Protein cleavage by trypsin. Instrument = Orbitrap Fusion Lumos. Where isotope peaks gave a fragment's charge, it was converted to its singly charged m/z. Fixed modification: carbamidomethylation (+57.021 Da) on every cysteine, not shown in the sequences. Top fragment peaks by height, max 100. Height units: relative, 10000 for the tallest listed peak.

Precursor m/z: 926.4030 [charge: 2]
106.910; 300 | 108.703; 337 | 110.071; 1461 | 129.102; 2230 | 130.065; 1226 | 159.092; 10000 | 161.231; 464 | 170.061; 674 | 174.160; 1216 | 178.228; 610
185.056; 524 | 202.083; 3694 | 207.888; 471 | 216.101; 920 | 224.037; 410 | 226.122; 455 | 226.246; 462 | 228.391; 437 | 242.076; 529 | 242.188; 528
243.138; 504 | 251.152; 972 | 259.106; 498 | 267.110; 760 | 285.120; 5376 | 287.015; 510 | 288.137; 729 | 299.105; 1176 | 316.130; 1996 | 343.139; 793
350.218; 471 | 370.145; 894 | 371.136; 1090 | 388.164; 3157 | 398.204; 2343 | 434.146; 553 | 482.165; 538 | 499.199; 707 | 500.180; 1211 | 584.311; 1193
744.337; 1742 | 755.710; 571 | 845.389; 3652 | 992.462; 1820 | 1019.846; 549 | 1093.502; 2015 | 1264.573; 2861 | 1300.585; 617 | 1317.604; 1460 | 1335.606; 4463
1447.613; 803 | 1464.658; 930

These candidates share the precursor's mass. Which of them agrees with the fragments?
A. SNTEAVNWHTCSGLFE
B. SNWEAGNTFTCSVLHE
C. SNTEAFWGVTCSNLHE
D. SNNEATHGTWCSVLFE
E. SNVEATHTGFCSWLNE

B - SNWEAGNTFTCSVLHE. The number of matched b and y ions is 1 for A, 12 for B, 5 for C, 2 for D and 1 for E.

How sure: 99%
Interpreted peaks: 285.12: y2 | 398.20: y3 | 584.31: y5 | 744.34: y6 | 845.39: y7 | 992.46: y8 | 1093.50: y9 | 1264.57: y11 | 1335.61: y12 | 1464.66: y13 | 202.08: b2 | 388.16: b3 | 267.11: y2-H2O | 1317.60: y12-H2O | 1447.61: y13-NH3 | 185.06: b2-NH3 | 371.14: b3-NH3 | 499.20: b4-H2O | 500.18: b4-NH3 | 216.10: int(NT) | 251.15: int(LH) | 288.14: int(WE-CO) | 316.13: int(WE) | 350.22: int(VLH) | 110.07: imm H | 159.09: imm W